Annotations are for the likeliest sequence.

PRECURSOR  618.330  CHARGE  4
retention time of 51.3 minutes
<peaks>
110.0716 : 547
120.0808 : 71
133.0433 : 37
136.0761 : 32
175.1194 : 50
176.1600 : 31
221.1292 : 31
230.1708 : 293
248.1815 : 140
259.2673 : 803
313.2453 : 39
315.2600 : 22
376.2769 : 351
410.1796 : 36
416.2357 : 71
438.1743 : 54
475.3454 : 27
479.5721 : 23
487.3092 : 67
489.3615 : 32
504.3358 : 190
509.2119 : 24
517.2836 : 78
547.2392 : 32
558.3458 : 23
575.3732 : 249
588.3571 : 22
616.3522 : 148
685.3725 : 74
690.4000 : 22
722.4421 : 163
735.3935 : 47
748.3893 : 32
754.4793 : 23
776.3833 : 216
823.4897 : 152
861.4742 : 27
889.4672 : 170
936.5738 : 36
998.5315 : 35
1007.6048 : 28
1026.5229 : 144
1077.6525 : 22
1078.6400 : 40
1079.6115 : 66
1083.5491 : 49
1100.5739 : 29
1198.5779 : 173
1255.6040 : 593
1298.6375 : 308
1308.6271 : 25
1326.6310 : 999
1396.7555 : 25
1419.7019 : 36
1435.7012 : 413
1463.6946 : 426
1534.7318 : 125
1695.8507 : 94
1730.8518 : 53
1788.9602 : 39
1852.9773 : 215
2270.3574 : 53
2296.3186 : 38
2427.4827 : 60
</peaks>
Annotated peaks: 376.2769 -> y1 +K[TMT6plex] | 504.3358 -> y2 +Q | 575.3732 -> y3 +A | 722.4421 -> y4 +F | 823.4897 -> y5 +T | 936.5738 -> y6 +L | 1007.6048 -> y7 +A | 416.2357 -> b2 +[TMT6plex]-AD | 517.2836 -> b3 +T | 616.3522 -> b4 +V | 776.3833 -> b5 +C[Carbamidomethyl] | 889.4672 -> b6 +I | 1026.5229 -> b7 +H | 1083.5491 -> b8 +G | 1198.5779 -> b9 +D | 1255.6040 -> b10 +G | 1326.6310 -> b11 +A | 1463.6946 -> b12 +H | 1534.7318 -> b13 +A | 487.3092 -> y2-NH3 | 558.3458 -> y3-NH3 | 685.3725 -> y11-H2O^2 | 1308.6271 -> b11-H2O | 1730.8518 -> b15-H2O | 588.3571 -> a4 | 748.3893 -> a5 | 861.4742 -> a6 | 998.5315 -> a7 | 1298.6375 -> a11 | 1435.7012 -> a12 | 110.0716 -> imm. H | 120.0808 -> imm. F | 133.0433 -> imm. C(cam) | 230.1708 -> whole tag
Top hit: [TMT6plex]-ADTVC[Carbamidomethyl]IHGDGAHALTFAQK[TMT6plex]
Conf.: firm
Close rivals: -
Modified residues: a TMT 6/10/11-plex tag on the N-terminus, carbamidomethylation on C5 and a TMT 6/10/11-plex tag on K19
Chemical formula: C102[13C]8H174N28[15N]2O32S
Monoisotopic mass: 2469.2840 Da
Cleavages seen: 17 of 18
Source protein: 5-oxoprolinase subunit A (pxpA, P42963)
Protein's organism: Bacillus subtilis
Observed mass: 2469.291 Da
Residues the ladder does not order: A1-D2

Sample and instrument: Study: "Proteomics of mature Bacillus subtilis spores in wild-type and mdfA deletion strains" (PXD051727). This one is from Bacillus subtilis PY79. Conditions of this sample: strain: PY79; material: mature spores; extract: high pH reversed-phase peptide fraction; fraction: 5. Protease for the digest: trypsin. Source instrument: Orbitrap Fusion.